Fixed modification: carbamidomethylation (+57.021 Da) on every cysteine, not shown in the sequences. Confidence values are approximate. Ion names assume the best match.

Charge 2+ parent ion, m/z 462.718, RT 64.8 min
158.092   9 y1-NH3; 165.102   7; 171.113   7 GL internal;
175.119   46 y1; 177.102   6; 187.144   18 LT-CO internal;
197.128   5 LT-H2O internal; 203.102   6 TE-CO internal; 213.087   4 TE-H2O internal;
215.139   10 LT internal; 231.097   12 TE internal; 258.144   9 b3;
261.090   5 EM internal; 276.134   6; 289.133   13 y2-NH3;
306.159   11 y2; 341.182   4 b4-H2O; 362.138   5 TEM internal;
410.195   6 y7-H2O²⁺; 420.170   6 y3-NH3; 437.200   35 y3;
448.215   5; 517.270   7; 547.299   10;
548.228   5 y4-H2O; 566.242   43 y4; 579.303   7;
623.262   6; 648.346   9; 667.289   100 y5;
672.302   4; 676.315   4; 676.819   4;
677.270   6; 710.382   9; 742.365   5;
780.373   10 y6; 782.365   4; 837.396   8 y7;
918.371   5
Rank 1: SGLTEMMR
Confidence in the match: 99%
Mods: none; Formula: C36H65N11O13S2; Intensity explained: 78%; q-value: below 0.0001

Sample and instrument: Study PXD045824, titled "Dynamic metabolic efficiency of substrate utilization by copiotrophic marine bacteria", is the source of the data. Species listed for the study: Alteromonas macleodii and Ruegeria pomeroyi DSS-3. Recorded for this sample: strain: DSS-3; material: cells; medium: glucose + acetate. The peptides come from proteins digested with trypsin. The measurements were made on Orbitrap Fusion.